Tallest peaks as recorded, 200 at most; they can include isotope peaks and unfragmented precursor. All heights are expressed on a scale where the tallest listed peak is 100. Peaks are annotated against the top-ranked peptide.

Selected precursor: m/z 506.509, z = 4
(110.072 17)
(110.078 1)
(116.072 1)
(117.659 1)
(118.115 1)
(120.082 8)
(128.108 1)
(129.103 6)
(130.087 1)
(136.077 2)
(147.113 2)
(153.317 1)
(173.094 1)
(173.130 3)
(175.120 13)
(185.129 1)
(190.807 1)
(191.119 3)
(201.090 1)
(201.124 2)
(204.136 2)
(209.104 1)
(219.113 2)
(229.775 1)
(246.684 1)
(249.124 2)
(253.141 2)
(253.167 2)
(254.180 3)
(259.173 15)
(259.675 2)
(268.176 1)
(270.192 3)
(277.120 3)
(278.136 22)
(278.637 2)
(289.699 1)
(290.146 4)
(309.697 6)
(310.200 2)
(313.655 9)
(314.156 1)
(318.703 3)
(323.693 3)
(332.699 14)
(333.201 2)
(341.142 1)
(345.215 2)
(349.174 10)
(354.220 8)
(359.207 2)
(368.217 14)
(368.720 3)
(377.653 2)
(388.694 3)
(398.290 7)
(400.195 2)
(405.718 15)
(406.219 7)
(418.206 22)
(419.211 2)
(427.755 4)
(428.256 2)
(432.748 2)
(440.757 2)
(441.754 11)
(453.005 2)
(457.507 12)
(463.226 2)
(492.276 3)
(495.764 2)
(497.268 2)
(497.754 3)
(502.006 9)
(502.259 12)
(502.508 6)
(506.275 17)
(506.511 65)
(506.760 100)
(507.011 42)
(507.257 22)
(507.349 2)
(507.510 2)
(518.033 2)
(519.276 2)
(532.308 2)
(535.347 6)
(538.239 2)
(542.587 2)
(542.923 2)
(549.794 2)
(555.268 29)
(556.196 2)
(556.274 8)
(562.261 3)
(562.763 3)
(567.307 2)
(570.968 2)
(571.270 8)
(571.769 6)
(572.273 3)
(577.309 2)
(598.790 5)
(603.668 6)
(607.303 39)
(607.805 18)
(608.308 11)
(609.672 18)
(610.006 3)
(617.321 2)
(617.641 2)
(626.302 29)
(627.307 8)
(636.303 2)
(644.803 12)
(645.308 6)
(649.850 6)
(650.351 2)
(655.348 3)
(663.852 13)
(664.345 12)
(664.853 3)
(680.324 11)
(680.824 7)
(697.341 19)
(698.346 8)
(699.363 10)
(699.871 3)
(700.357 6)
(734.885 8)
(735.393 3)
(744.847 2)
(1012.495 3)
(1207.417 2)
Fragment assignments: 175.120 -> y1 | 290.146 -> y2 | 418.206 -> y3 | 555.268 -> y4 | 278.136 -> y4++ | 626.302 -> y5 | 313.655 -> y5++ | 697.341 -> y6 | 349.174 -> y6++ | 405.718 -> y7++ | 463.226 -> y8++ | 1012.495 -> y9 | 571.270 -> y10++ | 644.803 -> y11++ | 680.324 -> y12++ | 744.847 -> y13++ | 542.587 -> y14+++ | 270.192 -> b2 | 398.290 -> b3 | 535.347 -> b4 | 268.176 -> b4++ | 332.699 -> b5++ | 368.217 -> b6++ | 441.754 -> b7++ | 549.794 -> b9++ | 607.303 -> b10++ | 663.852 -> b11++ | 699.363 -> b12++ | 734.885 -> b13++ | 400.195 -> y3-H2O | 201.090 -> y3-NH3++ | 538.239 -> y4-NH3 | 562.261 -> y10-H2O++ | 253.167 -> b2-NH3 | 259.173 -> b4-H2O++ | 323.693 -> b5-H2O++ | 359.207 -> b6-H2O++ | 432.748 -> b7-H2O++ | 497.268 -> b8-H2O++ | 497.754 -> b8-NH3++ | 598.790 -> b10-NH3++ | 502.006 -> p-H2O++++ | 502.259 -> p-NH3++++ | 506.511 -> p++++ | 185.129 -> int(LA) | 191.119 -> int(AF-CO) | 209.104 -> int(AH) | 219.113 -> int(AF) | 249.124 -> int(FE-CO) | 277.120 -> int(FE) | 110.072 -> imm. H | 120.082 -> imm. F | 259.675 -> b4-H2O++ 13C | 278.637 -> y4++ 13C | 314.156 -> y5++ 13C | 333.201 -> b5++ 13C | 368.720 -> b6++ 13C | 406.219 -> y7++ 13C | 419.211 -> y3 13C | 502.508 -> p-NH3++++ 13C | 506.760 -> p++++ 13C | 507.011 -> p++++ 13C2 | 542.923 -> y14+++ 13C | 556.274 -> y4 13C | 562.763 -> y10-H2O++ 13C | 571.769 -> y10++ 13C | 572.273 -> y10++ 13C2 | 607.805 -> b10++ 13C | 608.308 -> b10++ 13C2 | 627.307 -> y5 13C | 645.308 -> y11++ 13C | 680.824 -> y12++ 13C | 698.346 -> y6 13C | 699.871 -> b12++ 13C | 735.393 -> b13++ 13C
Call: LRKHEAFESDLAAHQDR [uncertain]; or IRKHEAFESDLAAHQDR [uncertain]
Measured neutral mass: 2022.007 Da

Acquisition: The sample was prepared from Homo sapiens. The peptide ions were fragmented by HCD.